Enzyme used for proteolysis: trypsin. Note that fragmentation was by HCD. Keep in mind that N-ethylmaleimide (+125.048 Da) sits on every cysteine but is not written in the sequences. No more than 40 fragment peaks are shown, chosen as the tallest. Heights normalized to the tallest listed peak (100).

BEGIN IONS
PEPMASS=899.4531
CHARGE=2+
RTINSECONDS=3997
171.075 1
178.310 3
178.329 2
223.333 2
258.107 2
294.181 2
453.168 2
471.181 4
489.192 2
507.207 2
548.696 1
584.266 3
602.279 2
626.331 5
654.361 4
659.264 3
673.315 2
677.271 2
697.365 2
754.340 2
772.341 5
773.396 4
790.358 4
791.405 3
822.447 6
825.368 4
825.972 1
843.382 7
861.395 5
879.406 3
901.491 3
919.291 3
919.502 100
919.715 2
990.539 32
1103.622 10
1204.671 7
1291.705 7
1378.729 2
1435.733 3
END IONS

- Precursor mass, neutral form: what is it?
  Taking the proton mass 1.00728 off the m/z and then multiplying by 2 gives 1796.892 Da.

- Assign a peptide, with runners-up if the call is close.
  STSSGSSTLAPPAGGFVFK
Posterior probability: 0.99

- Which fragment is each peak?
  [(919.502, "y9"), (990.539, "y10"), (1103.622, "y11"), (1291.705, "y13"), (1204.671, "y12"), (822.447, "y8"), (861.395, "b10-H2O"), (790.358, "b9-H2O"), (654.361, "y6"), (879.406, "b10"), (258.107, "b3-H2O"), (1378.729, "y14"), (677.271, "b8-H2O"), (489.192, "b6-H2O"), (294.181, "y2"), (507.207, "b6"), (171.075, "b2-H2O")]

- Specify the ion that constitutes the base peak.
  m/z 919.502: y9, the last 9 residues (PPAGGFVFK), charge 1+.